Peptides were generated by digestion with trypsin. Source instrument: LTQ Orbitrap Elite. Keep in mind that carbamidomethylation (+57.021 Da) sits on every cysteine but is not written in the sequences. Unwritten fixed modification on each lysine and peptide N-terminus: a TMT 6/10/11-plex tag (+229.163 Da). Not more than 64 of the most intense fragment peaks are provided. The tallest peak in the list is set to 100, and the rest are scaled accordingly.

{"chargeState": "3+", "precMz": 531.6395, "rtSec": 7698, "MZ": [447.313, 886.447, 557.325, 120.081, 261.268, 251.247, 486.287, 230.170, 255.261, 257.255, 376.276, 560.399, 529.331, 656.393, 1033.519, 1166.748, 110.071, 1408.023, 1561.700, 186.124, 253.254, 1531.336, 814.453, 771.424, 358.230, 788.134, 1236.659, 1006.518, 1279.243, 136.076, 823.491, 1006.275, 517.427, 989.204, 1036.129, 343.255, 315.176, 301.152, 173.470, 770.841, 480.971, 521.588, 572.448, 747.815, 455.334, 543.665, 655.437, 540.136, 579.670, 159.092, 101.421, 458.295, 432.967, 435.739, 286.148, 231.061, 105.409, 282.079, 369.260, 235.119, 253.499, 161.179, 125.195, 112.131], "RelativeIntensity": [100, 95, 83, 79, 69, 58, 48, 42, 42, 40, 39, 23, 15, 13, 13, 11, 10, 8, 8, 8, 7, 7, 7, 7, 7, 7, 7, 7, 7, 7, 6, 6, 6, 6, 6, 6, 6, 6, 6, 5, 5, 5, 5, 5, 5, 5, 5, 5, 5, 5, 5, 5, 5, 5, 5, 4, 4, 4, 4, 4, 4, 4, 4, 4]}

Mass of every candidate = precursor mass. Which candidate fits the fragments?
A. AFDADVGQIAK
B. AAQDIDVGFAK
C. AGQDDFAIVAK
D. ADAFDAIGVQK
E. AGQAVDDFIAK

Chosen: E (AGQAVDDFIAK).

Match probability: 99%
Ions assigned: 120.081: immonium F; 230.170: tag ion; 231.061: internal DD; 358.230: b2; 376.276: y1; 447.313: y2; 458.295: a3; 486.287: b3; 529.331: a4; 557.325: b4; 560.399: y3; 656.393: b5; 771.424: b6; 886.447: b7; 1033.519: b8